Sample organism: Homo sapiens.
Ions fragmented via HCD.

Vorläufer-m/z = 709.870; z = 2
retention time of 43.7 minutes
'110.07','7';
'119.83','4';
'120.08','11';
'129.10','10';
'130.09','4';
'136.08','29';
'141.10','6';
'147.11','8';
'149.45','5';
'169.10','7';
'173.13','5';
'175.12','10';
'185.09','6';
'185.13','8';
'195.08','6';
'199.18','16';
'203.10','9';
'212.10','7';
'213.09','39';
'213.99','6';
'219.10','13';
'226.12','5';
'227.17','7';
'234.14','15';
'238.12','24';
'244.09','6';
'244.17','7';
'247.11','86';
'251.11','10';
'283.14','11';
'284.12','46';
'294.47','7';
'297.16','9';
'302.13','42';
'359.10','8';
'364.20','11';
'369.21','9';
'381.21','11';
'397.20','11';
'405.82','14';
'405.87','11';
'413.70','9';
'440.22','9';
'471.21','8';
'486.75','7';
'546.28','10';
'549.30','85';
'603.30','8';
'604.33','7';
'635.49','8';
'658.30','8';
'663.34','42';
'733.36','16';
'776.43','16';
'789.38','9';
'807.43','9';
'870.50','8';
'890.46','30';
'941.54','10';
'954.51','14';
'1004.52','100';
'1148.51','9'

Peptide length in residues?
A total of 13 residues.

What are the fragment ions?
mz,ion
147.11,y1 +K
234.14,y2 +S
381.21,y3 +F
549.30,y5 +PA
663.34,y6 +N
776.43,y7 +L
890.46,y8 +N
1004.52,y9 +N
302.13,b3 +ETA
129.10,y1-H2O
130.09,y1-NH3
213.09,b2-H2O
284.12,b3-H2O
397.20,b4-H2O
203.10,a2
141.10,int. PA-CO
169.10,int. PA
185.13,int. AI
212.10,int. NP
283.14,int. NPA
120.08,immonium F

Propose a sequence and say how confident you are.
#1 ETAINNLNPAFSK	secure, 99%

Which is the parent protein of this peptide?
Copine-2 (CPNE2, Q96FN4), residues 65 to 77.

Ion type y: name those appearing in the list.
y1, y2, y3, y5, y6, y7, y8 and y9.

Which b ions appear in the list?
b3.

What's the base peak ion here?
The peak at m/z 1004.52 is the ion y9, which here means the last 9 residues (NNLNPAFSK), charge 1+.